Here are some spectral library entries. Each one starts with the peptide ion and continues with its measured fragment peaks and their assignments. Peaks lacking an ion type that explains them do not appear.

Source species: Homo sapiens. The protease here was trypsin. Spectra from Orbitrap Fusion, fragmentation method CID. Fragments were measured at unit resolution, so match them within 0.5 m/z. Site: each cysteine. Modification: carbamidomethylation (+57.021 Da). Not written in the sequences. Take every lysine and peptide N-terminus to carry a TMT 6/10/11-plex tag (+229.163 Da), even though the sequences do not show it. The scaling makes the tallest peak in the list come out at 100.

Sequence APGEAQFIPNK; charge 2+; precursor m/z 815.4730
301.25,10.0 "b1"
376.35,15.4 "y1"
473.40,18.6 "y2-NH3"
584.38,8.4 "b4"
587.52,100.0 "y3"
655.31,7.1 "b5"
665.51,22.2 "y10²⁺"
700.57,15.8 "y4"
783.30,22.5 "b6"
806.50,26.4 "precursor-H2O²⁺"
847.37,8.1 "y5"
930.33,26.1 "b7"
1043.52,52.8 "b8"
1329.63,30.9 "y10"
1330.66,6.7 "y10 M+1"
Confidence: 99%

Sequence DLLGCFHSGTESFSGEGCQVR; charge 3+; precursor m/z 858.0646
536.93,58.9 "b7²⁺"
580.40,69.2 "b8²⁺"
715.01,49.1 "b11-H2O²⁺"
723.88,70.1 "b11²⁺"
748.20,15.9 "y6"
758.44,64.9 "b12-H2O²⁺"
805.23,68.0 "y7"
831.73,100.0 "b13-H2O²⁺"
892.22,92.6 "y8"
935.26,78.3 "b6"
936.42,21.4 "b6 M+1"
977.44,52.1 "b16²⁺"
1039.19,50.6 "y9"
1040.36,22.4 "y9 M+1"
1126.24,79.2 "y10"
1127.33,30.2 "y10 M+1"
1255.27,34.6 "y11"
1356.47,20.8 "y12"
1413.49,51.3 "y13"
1414.62,26.4 "y13 M+1"
1500.64,49.3 "y14"
1501.78,27.5 "y14 M+1"
Confidence: 99%